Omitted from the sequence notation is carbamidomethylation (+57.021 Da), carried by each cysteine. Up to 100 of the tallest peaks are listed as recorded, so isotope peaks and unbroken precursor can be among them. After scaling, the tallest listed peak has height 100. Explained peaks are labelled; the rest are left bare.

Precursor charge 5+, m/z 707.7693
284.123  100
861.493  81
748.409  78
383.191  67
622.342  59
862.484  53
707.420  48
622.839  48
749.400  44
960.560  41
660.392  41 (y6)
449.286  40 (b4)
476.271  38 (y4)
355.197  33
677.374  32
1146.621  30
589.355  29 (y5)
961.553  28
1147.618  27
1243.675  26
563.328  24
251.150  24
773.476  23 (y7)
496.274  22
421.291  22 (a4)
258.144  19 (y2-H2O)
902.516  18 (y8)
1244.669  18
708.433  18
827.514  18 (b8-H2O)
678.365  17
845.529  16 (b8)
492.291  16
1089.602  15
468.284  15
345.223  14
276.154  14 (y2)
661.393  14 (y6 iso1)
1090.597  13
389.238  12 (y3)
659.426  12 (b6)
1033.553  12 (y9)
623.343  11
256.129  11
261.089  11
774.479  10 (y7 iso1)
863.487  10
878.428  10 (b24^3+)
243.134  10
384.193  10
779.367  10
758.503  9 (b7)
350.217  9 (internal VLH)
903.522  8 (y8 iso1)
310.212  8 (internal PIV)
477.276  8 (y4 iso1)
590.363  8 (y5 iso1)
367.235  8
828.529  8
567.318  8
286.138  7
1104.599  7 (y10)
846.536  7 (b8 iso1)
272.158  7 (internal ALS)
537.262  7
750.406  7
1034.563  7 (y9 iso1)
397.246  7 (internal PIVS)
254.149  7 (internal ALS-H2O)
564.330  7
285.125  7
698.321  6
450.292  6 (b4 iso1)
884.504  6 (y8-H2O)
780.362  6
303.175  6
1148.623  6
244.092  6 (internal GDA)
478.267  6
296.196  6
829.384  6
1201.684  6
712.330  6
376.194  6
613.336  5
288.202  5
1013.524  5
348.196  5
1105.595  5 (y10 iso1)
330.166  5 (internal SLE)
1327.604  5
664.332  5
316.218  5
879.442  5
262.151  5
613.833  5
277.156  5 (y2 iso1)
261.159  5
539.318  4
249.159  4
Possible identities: {"VVLHPIVSPPSEFDHEKGDALYAMELALSLEK": "90%"}
Mass error: -0.4 ppm; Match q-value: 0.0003; Order taken from the database: V1-H4, P5-I6, P9-Y22, E31-K32

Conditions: Digestion enzyme: trypsin. Fragmentation = HCD.